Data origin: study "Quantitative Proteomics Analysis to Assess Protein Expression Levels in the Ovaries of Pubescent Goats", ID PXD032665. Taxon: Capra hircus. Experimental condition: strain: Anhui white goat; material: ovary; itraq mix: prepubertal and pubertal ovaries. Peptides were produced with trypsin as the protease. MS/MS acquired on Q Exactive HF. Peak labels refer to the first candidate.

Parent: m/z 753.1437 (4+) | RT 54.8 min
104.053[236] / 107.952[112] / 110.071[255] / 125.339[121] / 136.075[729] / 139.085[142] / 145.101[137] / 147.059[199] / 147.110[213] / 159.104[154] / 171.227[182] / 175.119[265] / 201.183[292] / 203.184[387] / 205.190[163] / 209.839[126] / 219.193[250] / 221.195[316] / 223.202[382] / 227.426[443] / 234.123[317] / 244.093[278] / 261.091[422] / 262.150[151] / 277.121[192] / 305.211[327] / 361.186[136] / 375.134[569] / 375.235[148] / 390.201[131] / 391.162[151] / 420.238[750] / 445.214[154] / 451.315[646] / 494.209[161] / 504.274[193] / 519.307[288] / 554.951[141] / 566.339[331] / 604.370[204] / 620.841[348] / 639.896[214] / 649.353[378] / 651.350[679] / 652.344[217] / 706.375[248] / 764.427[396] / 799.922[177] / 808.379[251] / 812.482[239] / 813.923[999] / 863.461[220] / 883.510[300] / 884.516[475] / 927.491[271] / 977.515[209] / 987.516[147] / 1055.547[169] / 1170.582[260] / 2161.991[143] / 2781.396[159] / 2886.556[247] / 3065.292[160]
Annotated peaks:
mz,ion
420.238,b1+
136.075,Y immonium
651.350,y5+
375.134,int VC(cam)D
764.427,y6+
305.211,whole tag
519.307,b2+
927.491,y7+
175.119,y1+
1170.582,y9+
504.274,y4+
1055.547,y8+
262.150,y2+
375.235,y3+
390.201,int IFE
Top candidate: (itraq8)-DVC(cam)DEGNTK(itraq8)VLDQYIFELSR 98%
Modified residues: an iTRAQ 8-plex tag on the N-terminus, carbamidomethylation on C3 and an iTRAQ 8-plex tag on K9; Precursor mass error: +2.7 ppm; Share of listed intensity explained: 30%; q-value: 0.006; From protein: Vitamin D-binding protein (GC, Q3MHN5); Protein positions: 332-351; Protein's organism: Bos taurus; Residues whose order the peaks leave open: C3-L11